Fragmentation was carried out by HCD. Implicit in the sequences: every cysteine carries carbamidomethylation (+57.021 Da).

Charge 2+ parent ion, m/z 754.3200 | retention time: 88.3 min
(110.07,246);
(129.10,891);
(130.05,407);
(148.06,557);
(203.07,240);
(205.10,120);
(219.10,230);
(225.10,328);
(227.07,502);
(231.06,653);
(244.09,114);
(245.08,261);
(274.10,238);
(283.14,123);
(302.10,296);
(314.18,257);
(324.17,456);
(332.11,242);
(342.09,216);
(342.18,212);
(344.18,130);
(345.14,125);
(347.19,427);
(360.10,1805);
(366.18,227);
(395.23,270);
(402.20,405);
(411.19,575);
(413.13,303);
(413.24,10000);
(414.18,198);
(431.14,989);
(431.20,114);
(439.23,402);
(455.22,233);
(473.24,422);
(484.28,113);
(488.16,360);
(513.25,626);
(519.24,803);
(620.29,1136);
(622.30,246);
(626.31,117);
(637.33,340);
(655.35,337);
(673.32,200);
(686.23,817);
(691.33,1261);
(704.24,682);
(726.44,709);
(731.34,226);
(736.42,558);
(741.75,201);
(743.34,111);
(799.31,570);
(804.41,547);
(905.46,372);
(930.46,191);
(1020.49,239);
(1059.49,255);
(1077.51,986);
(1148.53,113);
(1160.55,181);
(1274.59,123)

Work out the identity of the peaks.
m/z 148.06: y1
m/z 219.10: y2
m/z 347.19: y3
m/z 519.24: y5
m/z 620.29: y6
m/z 691.33: y7
m/z 804.41: y8
m/z 905.46: y9
m/z 1020.49: y10
m/z 1077.51: y11
m/z 1148.53: y12
m/z 130.05: b1
m/z 245.08: b2
m/z 360.10: b3
m/z 431.14: b4
m/z 488.16: b5
m/z 704.24: b7
m/z 673.32: y7-H2O
m/z 1059.49: y11-H2O
m/z 227.07: b2-H2O
m/z 342.09: b3-H2O
m/z 413.13: b4-H2O
m/z 686.23: b7-H2O
m/z 799.31: b8-H2O
m/z 332.11: a3
m/z 203.07: internal DD-CO
m/z 231.06: internal DD
m/z 244.09: internal DAG
m/z 274.10: internal GDT
m/z 302.10: internal DDA
m/z 345.14: internal AGDT
m/z 402.20: internal TGDK

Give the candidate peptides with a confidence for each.
(+42.01)-SDDAGDTLATGDKAE
Confidence in the match: 90%
Alternative assignments: -

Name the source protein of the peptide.
Protein NOXP20 (FAM114A1, Q8IWE2), residues 2 to 16.

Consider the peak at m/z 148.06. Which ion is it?
m/z 148.06 is identified as y1, representing the last residue (E), charge 1+.

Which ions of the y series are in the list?
y1, y2, y3, y5, y6, y7, y8, y9, y10, y11 and y12.

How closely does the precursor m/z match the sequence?
A theoretical m/z of 754.3234 puts the error at -4.5 ppm.